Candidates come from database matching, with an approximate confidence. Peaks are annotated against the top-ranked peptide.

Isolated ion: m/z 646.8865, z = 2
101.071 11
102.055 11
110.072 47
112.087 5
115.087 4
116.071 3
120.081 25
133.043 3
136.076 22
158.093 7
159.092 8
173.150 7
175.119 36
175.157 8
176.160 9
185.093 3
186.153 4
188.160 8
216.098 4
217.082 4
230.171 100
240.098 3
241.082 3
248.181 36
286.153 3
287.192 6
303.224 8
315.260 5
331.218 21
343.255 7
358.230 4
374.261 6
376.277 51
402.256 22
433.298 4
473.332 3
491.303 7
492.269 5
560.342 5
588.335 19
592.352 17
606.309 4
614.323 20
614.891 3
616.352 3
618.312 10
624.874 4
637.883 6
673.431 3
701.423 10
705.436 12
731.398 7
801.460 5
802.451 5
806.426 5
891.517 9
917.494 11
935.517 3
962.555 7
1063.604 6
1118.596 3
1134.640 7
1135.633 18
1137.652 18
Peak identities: 230.171 is tag ion, 376.277 is y1, 402.256 is b2, 331.218 is b1, 588.335 is b3, 592.352 is y3, 705.436 is y4, 917.494 is b6, 701.423 is b4, 891.517 is y5, 159.092 is immonium W, 303.224 is a1, 962.555 is y6, 491.303 is y2, 374.261 is a2, 637.883 is precursor-H2O^2, 560.342 is a3
Possible sequences:
1. [TMT6plex]-TAWITDK[TMT6plex] (prob. 0.99)
PTMs: a TMT 6/10/11-plex tag on the N-terminus and a TMT 6/10/11-plex tag on K7 | Elemental formula: C54[13C]8H99N11[15N]2O16 | Calculated mass: 1291.7542 Da | Matched intensity: 43% | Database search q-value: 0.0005 | From protein: Di-N-acetylchitobiase (CTBS, A0A669BT36) | Neutral mass: 1291.758 Da | Residues whose order the peaks leave open: none

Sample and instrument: Taxon: Oreochromis niloticus niloticus. Experimental condition: fraction: 5. Peptides were generated by digestion with trypsin. MS instrument: Q Exactive | fragmentation: HCD.